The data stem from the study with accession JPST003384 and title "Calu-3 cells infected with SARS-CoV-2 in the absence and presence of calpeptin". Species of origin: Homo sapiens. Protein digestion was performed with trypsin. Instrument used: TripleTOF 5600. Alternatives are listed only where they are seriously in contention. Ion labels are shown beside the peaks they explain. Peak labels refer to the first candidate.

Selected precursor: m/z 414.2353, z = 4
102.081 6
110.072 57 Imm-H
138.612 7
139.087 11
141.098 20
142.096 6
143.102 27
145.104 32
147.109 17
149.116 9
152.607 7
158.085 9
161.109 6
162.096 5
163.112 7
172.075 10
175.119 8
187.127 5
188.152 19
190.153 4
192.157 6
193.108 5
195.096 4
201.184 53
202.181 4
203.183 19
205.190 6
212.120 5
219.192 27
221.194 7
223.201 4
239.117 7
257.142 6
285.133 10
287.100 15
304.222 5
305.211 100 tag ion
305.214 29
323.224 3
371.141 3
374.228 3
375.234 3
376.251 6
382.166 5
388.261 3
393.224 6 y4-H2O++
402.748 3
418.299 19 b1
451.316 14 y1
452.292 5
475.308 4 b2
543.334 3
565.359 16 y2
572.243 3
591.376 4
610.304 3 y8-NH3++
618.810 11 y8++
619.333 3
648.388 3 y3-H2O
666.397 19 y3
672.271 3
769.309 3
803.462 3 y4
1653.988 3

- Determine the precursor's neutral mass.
  1652.912 Da, which is the difference m/z − 1.00728 multiplied by 4.

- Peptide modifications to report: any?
  Yes. Reportable: an iTRAQ 8-plex tag on the N-terminus and an iTRAQ 8-plex tag on K9.

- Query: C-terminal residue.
  The residue is lysine (K).

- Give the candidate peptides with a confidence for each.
  [iTRAQ8plex]-LGNDFHTNK[iTRAQ8plex] (99%)

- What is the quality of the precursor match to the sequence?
  The calculated m/z comes out at 414.2347, for an error of +1.5 ppm.